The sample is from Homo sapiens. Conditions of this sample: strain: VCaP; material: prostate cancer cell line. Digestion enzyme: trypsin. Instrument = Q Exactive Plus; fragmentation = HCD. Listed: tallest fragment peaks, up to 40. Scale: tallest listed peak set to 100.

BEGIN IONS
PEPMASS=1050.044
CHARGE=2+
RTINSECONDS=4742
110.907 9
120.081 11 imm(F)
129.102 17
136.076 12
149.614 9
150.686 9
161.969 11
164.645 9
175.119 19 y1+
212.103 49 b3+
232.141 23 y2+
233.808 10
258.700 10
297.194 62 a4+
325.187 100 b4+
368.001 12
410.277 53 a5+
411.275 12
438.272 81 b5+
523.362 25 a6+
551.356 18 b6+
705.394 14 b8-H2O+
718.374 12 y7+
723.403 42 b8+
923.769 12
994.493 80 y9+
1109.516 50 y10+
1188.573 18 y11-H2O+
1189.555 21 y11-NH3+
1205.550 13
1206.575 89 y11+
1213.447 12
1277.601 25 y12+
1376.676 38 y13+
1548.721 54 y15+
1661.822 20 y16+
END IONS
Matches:
- PGGLLLGDVAPN(+0.98)FEANTTVGR [98%]
Modified residues: deamidation on N12 | Elemental formula: C92H147N25O31 | Calculated monoisotopic mass: 2098.0695 Da | Bond coverage: 12 of 20 | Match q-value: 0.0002 | From protein: Peroxiredoxin-6 (PRDX6, P30041) | Position in protein: 2-22 | Neutral mass: 2098.073 Da | Residues whose order the peaks leave open: P1-G3, G7-D8, F13-E14, A15-V19